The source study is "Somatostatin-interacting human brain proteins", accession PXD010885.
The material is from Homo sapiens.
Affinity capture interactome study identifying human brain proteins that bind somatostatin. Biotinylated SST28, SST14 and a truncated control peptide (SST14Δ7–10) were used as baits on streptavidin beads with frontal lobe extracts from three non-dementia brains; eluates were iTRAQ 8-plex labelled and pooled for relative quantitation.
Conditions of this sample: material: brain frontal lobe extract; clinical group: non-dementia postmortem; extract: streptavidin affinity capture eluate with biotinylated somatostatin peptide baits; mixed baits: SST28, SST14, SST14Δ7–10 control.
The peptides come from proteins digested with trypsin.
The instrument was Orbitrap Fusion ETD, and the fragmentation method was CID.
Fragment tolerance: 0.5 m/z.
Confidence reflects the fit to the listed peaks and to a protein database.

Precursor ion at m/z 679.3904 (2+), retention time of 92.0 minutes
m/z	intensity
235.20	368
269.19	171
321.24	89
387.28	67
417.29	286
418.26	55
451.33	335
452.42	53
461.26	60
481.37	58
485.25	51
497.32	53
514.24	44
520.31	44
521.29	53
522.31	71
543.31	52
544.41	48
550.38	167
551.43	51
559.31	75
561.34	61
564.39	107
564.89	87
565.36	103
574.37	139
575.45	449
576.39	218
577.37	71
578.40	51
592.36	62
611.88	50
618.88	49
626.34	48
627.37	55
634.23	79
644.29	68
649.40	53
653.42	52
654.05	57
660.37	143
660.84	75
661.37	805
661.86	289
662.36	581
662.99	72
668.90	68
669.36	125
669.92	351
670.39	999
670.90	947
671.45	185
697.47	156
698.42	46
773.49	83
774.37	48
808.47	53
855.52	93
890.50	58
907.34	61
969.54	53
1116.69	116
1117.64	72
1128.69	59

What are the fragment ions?
451.33 (y1), 550.38 (y2), 697.47 (y3), 855.52 (y5), 969.54 (y6), 1116.69 (y7), 661.37 (b6), 808.47 (b7), 907.34 (b8), 543.31 (b5-NH3), 644.29 (b6-NH3), 890.50 (b8-NH3), 670.39 (precursor-H2O 2+), 452.42 (y1 isotope), 551.43 (y2 isotope), 698.42 (y3 isotope), 1117.64 (y7 isotope)

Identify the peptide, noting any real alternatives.
QIFNGTFVK[iTRAQ8plex] 0.98